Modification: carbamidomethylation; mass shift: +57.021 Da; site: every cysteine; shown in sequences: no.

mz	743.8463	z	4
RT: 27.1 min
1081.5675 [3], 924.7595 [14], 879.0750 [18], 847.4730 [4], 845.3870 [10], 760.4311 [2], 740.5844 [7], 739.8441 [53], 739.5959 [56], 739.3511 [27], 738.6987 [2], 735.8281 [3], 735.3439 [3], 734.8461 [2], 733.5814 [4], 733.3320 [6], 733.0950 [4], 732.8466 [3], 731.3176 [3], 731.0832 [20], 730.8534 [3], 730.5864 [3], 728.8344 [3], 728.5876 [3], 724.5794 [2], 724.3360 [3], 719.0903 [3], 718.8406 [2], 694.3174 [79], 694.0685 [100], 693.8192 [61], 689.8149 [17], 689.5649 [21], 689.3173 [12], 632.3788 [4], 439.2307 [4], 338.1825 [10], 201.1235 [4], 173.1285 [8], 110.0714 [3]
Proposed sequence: TVHTGERPYECSECGKSFSQSSGLLR
Confidence: 0.90
Formula: C123H194N38O44S2; Theoretical neutral mass: 2971.3553 Da; Backbone bonds with an ion: 7 of 25; Neutral mass: 2971.356 Da
Assignments:
H immonium	110.07
a2	173.13
b2	201.12
b3	338.18
b4	439.23
y6	632.38
y24^4+	693.82
y24^4+ isotope	694.07
y24^4+ 2nd isotope	694.32
parent-H2O^4+	739.35
parent-NH3^4+	739.60
parent-NH3^4+ isotope	739.84
y7	760.43
y22^3+	845.39
y8	847.47
y23^3+	879.08
y24^3+	924.76
y10	1081.57

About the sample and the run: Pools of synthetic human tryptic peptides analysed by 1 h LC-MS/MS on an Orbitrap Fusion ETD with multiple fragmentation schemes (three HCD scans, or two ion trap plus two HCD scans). Sample conditions: run type: standard. Fragmentation = HCD. Origin: chemical peptide synthesis.